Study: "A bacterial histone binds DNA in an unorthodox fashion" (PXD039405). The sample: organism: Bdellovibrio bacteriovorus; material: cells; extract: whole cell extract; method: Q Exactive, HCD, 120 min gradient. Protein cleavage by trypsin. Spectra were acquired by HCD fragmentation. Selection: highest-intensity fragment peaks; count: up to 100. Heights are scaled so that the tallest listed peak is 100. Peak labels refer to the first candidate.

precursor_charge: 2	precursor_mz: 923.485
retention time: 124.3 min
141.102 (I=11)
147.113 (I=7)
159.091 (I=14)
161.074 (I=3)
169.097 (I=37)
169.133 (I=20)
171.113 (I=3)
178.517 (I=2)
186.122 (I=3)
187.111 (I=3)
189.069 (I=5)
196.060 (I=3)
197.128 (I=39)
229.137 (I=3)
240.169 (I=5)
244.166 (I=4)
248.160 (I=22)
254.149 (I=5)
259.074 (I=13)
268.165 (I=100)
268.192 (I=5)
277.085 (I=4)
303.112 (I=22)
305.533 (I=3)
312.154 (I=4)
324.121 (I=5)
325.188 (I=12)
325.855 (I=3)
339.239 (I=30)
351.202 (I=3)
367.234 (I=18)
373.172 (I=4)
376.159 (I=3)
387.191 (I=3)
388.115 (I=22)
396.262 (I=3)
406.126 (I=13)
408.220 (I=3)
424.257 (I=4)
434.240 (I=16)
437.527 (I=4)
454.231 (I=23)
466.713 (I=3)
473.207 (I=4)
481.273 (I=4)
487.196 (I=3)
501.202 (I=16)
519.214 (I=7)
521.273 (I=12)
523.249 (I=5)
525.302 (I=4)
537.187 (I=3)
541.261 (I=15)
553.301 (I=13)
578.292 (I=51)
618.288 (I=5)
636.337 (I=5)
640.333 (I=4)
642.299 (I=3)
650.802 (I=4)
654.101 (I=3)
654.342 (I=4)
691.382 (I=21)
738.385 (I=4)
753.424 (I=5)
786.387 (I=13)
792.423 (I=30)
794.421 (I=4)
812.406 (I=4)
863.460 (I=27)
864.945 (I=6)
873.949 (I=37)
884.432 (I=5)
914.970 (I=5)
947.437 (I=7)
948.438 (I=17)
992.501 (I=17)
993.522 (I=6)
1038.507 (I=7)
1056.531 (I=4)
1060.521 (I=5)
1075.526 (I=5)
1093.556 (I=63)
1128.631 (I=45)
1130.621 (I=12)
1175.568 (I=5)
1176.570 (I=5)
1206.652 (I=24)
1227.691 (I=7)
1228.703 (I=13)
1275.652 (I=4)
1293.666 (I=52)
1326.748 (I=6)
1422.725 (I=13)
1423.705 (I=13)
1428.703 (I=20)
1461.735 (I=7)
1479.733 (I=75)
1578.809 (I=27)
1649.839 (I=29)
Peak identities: 147.113 = y1 +K, 248.160 = y2 +T, 434.240 = y3 +W, 521.273 = y4 +S, 578.292 = y5 +G, 691.382 = y6 +I, 792.423 = y7 +T, 863.460 = y8 +A, 992.501 = y9 +E, 1093.556 = y10 +T, 1206.652 = y11 +I, 1293.666 = y12 +S, 1422.725 = y13 +E, 1479.733 = y14 +G, 1578.809 = y15 +V, 1649.839 = y16 +A, 873.949 = y17^2 +P, 197.128 = b2 +VP, 268.165 = b3 +A, 367.234 = b4 +V, 424.257 = b5 +G, 553.301 = b6 +E, 640.333 = b7 +S, 753.424 = b8 +I, 1075.526 = y10-18, 1275.652 = y12-18, 1461.735 = y14-18, 864.945 = y17-18^2, 169.133 = a2, 240.169 = a3, 339.239 = a4, 396.262 = a5, 525.302 = a6, 914.970 = precursor-17^2, 141.102 = internal-PA-28, 169.097 = internal-PA, 171.113 = internal-AV, 325.188 = internal-PAVG, 373.172 = internal-VGES, 387.191 = internal-GESI, 454.231 = internal-PAVGE, 541.261 = internal-PAVGES, 159.091 = imm(W)
ID: VPAVGESITEATIGSWTK - secure
Chemical formula: C82H132N20O28; Monoisotopic mass: 1844.9520 Da; Matched intensity: 69%; Cleavages seen: 17 of 17; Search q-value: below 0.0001; Taxon: Bdellovibrio bacteriovorus; Observed mass: 1844.955 Da